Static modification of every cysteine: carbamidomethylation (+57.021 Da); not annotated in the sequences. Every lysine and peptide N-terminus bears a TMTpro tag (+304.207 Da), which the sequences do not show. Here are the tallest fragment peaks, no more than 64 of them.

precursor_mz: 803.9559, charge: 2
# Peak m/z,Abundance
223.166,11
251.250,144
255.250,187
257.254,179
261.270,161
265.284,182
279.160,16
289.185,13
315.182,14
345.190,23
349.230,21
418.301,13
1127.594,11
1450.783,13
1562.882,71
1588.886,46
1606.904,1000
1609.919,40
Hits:
1. IATTTAGAATATPR, 60%
Peak labels: 1606.904 -> precursor, 418.301 -> b(1)

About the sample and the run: Species: Cricetulus griseus. Sample details: run type: fraction series; strain: CHO-K1 GS; material: cells; extract: tryptic peptides, high pH reversed-phase fraction; fraction: fraction 3. Protein cleavage by trypsin. The data come from timsTOF Pro.